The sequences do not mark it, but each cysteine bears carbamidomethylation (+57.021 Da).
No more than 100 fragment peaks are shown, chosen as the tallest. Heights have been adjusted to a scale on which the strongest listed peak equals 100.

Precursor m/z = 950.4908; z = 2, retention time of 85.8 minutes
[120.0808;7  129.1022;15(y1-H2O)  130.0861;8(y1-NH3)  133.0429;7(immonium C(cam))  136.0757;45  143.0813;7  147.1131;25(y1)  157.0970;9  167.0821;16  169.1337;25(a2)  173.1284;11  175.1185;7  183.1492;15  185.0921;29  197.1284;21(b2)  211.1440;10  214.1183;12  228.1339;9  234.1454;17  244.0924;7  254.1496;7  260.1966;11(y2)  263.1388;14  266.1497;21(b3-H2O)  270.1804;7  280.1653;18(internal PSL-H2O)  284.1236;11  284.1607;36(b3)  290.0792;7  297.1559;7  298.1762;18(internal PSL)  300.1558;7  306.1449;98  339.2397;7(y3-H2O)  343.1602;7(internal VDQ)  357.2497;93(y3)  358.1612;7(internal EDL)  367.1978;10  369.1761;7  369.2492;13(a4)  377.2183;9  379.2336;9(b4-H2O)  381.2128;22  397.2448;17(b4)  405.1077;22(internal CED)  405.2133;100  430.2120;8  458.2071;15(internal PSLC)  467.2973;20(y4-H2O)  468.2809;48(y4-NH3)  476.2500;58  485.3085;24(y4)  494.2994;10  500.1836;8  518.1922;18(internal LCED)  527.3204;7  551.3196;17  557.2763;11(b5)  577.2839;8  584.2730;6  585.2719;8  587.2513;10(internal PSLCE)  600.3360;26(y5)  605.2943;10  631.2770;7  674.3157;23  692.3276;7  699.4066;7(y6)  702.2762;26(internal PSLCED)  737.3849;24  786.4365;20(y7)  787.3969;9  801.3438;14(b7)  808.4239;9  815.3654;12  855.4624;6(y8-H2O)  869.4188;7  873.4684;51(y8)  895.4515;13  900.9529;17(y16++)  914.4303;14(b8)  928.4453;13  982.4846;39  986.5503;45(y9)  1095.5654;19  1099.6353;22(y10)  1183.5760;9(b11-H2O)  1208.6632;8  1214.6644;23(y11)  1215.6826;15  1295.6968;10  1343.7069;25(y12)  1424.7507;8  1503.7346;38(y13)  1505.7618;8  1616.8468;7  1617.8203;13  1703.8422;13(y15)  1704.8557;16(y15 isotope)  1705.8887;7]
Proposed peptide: VPSLCEDLLSSVDQPLK
Certainty: 99%
Other contenders: n/a
PTMs: only the fixed ones; Monoisotopic mass: 1898.9659 Da; Precursor mass error: +0.6 ppm; Protein: F-actin-capping protein subunit beta (CAPZB, P47756); Measured neutral mass: 1898.967 Da; Residues the ladder does not order: none

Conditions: Species of origin: Homo sapiens. The data were collected using HCD fragmentation.